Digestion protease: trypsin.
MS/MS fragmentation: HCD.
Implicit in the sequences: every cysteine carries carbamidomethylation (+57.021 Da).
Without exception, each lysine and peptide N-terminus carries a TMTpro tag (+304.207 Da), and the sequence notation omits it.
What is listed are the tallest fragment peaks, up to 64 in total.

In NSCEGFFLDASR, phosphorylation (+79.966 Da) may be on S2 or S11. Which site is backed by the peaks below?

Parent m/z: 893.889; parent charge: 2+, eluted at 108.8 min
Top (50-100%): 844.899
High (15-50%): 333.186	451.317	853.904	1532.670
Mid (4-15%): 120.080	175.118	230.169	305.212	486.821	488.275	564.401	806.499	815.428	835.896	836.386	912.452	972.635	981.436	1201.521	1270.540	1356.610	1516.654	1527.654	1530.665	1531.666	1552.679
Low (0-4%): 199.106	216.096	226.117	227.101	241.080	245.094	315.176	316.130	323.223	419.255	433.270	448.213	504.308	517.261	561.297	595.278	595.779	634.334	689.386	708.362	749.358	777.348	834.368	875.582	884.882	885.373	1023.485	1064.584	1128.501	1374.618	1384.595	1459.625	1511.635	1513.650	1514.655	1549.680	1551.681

The location is S2: NS(ph)CEGFFLDASR. On the basis of y3 at 333.186, y8 at 912.452 and y10 at 1201.521, the site that fits is S2, not S11.

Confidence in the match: secure
Fragment matches: 175.118 (y1), 333.186 (y3), 448.213 (y4), 561.297 (y5), 708.362 (y6), 912.452 (y8), 1201.521 (y10), 419.255 (b1), 315.176 (y3-H2O), 1023.485 (y9-H2O), 1270.540 (y11-H3PO4), 488.275 (b2-H3PO4), 777.348 (b4-H3PO4), 834.368 (b5-H3PO4), 981.436 (b6-H3PO4), 1128.501 (b7-H3PO4), 1356.610 (b9-H3PO4), 844.899 (precursor-H3PO4++), 884.882 (precursor-H2O++), 885.373 (precursor-NH3++), 120.080 (Imm-F), 305.212 (whole tag)